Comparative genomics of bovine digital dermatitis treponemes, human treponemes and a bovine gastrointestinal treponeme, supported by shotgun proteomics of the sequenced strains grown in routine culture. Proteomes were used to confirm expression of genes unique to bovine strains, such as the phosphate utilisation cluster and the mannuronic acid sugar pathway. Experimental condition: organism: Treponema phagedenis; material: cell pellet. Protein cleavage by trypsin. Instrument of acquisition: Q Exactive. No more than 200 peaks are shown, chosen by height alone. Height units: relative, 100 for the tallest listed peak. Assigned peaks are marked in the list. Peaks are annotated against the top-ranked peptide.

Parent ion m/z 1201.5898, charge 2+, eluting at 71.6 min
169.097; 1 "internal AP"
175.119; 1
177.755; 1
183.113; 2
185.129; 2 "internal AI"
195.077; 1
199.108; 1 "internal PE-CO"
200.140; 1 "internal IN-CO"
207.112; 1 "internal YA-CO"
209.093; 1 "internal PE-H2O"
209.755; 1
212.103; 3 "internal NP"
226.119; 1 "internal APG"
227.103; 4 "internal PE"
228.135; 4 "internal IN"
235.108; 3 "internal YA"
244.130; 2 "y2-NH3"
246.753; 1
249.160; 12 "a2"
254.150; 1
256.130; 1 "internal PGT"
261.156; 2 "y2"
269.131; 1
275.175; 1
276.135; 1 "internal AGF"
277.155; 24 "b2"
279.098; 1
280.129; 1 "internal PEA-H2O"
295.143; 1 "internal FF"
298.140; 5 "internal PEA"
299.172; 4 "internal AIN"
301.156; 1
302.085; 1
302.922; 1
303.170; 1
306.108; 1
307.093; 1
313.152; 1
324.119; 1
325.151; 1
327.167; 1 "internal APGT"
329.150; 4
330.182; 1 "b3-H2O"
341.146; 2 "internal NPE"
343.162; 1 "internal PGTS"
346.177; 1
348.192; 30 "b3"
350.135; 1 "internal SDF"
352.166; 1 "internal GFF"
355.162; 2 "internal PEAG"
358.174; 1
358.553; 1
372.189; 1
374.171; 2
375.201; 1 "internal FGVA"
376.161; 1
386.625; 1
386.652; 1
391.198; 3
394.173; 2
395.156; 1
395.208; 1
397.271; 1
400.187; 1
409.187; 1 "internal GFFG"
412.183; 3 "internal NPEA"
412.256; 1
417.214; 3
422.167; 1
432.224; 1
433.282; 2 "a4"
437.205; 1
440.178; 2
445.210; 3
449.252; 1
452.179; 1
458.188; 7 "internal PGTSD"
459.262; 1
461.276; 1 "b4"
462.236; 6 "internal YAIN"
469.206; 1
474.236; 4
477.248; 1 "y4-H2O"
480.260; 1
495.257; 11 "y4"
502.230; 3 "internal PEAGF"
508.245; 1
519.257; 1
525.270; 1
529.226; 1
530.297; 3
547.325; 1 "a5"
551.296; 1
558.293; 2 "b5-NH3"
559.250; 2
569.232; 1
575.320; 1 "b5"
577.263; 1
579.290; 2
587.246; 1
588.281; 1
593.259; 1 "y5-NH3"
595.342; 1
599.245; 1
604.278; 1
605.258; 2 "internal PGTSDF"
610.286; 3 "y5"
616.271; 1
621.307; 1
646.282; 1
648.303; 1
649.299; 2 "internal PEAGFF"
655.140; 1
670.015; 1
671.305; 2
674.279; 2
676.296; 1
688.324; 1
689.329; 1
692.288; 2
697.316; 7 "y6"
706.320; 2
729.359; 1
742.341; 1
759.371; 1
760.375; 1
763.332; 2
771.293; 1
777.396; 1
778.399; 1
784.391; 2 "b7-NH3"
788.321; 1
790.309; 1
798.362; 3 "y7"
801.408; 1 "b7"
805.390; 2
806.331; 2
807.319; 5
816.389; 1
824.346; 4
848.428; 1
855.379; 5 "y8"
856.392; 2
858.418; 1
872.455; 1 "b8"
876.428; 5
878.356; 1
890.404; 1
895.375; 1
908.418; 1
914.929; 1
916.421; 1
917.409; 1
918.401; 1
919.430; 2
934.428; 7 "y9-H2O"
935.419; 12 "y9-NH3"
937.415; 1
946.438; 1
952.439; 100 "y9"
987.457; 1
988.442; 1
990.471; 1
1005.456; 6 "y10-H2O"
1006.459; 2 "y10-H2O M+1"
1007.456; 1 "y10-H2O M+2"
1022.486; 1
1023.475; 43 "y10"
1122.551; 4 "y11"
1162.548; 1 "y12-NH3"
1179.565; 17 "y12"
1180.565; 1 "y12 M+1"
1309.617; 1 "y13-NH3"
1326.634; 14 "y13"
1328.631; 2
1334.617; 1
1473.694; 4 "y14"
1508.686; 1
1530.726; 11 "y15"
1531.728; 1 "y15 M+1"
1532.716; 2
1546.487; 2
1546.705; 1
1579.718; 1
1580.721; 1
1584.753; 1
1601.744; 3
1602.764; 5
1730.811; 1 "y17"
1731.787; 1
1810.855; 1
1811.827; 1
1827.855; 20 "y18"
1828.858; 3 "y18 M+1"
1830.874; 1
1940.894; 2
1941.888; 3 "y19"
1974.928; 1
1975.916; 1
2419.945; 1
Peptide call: LYAINPEAGFFGVAPGTSDFSNK
Confidence in the match: high
Molecular formula: C111H160N26O34; Calculated mass: 2401.1590 Da; Explained intensity: 75%; Bond coverage: 19 of 22; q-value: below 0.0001
Looks chimeric with: EGLQPALDAGSNIDLFDEDIDR (2+, m/z 1202.07): 175.119: y1; 525.270: b5; 1022.486: y8; 1508.686: y13; 1579.718: y14; 1975.916: y18